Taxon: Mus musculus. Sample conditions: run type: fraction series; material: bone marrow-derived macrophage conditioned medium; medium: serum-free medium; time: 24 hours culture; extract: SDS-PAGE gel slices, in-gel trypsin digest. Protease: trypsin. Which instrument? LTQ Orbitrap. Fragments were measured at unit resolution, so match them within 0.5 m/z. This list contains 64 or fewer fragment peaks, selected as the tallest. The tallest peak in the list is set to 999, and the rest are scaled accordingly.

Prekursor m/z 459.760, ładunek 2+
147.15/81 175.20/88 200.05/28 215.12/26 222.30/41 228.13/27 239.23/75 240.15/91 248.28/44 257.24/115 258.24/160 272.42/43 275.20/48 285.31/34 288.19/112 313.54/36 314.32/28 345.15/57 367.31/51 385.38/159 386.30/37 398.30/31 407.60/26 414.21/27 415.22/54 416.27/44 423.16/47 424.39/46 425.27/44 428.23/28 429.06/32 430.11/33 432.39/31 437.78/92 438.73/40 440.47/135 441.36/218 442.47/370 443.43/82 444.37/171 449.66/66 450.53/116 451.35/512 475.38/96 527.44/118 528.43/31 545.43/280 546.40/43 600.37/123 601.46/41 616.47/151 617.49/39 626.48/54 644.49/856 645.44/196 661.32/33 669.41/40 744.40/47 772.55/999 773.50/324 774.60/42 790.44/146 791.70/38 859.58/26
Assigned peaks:
  147.15 y1
  240.15 b2-18
  257.24 y2-18
  258.24 b2 or y2-17
  444.37 b3
  475.38 y4
  527.44 b4-18
  545.43 b4
  546.40 b4 13C
  616.47 a5
  626.48 b5-18
  644.49 b5
  645.44 b5 13C
  772.55 b6
  773.50 b6 13C
What it could be:
* RTE(cam)TVQK, leaning, 80%
* (cam)-RTETVQK, doubtful, 10%
The fragments leave the site open.
Taxon: Mus musculus